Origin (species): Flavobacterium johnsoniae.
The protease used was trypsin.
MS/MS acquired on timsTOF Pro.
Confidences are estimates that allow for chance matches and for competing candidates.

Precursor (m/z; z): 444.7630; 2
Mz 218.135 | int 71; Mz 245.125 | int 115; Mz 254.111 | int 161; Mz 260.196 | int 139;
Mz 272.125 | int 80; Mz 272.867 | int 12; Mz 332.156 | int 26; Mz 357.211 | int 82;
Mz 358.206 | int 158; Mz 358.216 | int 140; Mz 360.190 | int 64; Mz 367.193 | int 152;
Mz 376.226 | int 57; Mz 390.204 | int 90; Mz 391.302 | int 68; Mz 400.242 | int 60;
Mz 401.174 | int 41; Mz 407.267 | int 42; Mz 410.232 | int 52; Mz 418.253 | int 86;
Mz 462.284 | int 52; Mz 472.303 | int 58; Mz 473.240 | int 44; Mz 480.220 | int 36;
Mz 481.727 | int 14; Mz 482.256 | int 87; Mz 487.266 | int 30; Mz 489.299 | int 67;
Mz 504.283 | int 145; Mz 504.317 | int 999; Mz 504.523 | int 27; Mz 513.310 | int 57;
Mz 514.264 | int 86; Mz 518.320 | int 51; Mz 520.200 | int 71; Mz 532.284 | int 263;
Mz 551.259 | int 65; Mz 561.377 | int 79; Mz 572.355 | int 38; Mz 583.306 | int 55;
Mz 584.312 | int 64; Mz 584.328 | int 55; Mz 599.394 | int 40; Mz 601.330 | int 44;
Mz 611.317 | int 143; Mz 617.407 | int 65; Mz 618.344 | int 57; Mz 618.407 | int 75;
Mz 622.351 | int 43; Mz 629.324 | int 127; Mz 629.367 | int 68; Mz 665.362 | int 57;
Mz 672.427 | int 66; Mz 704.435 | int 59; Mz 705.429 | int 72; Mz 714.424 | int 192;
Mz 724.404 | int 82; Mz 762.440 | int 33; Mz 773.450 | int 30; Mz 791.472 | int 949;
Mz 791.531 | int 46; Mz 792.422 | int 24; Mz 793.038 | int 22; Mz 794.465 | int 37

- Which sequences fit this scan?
  PSSLPFIK 99%

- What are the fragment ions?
  260.196: y2, 407.267: y3, 504.317: y4, 617.407: y5, 704.435: y6, 791.472: y7, 272.125: b3, 482.256: b5, 629.324: b6, 773.450: y7-H2O, 254.111: b3-H2O, 367.193: b4-H2O, 611.317: b6-H2O, 724.404: b7-H2O, 358.216: int LPF

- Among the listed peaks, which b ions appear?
  b3, b5 and b6.

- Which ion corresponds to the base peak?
  m/z 504.317 represents y4, namely the last 4 residues (PFIK), charge 1+.